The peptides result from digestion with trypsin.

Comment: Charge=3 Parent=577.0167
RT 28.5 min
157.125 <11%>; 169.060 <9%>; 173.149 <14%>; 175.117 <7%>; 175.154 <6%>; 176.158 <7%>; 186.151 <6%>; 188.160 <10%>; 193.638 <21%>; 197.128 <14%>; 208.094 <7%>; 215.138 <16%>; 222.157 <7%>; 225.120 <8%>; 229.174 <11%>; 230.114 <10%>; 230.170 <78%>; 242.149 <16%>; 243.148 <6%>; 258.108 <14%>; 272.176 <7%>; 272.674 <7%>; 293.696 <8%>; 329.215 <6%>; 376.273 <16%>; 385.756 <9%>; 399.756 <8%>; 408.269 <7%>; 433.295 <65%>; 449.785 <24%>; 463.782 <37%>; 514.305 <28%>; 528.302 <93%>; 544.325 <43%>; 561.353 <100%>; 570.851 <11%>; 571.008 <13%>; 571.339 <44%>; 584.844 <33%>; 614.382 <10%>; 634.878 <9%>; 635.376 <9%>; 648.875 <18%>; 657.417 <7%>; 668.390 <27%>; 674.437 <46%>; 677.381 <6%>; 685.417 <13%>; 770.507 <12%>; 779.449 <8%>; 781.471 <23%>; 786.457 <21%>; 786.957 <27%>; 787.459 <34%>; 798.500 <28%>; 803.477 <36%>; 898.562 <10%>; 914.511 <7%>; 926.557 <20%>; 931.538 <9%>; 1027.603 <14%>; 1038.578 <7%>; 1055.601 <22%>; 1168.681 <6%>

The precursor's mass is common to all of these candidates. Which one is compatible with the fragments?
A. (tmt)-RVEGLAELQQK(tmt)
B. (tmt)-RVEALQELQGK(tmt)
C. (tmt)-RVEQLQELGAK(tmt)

(tmt)-RVEALQELQGK(tmt), choice B. Matching b and y ions: 4 for A, 19 for B and 4 for C.

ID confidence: 99%
Assigned peaks: 376.273 y(1), 433.295 y(2), 561.353 y(3), 674.437 y(4), 803.477 y(5), 931.538 y(6), 193.638 b(1)(2+), 614.382 b(3), 685.417 b(4), 798.500 b(5), 399.756 b(5)(2+), 926.557 b(6), 463.782 b(6)(2+), 1055.601 b(7), 528.302 b(7)(2+), 1168.681 b(8), 584.844 b(8)(2+), 648.875 b(9)(2+), 677.381 b(10)(2+), 544.325 y(3)-17, 657.417 y(4)-17, 786.457 y(5)-17, 914.511 y(6)-17, 1027.603 y(7)-17, 514.305 y(7)-17(2+), 668.390 b(4)-17, 781.471 b(5)-17, 1038.578 b(7)-17, 770.507 a(5), 898.562 a(6), 571.008 precursor-18(3+), 571.339 precursor-17(3+), 230.114 internal QE-28, 242.149 internal LQ, 258.108 internal QE, 230.170 cleaved tag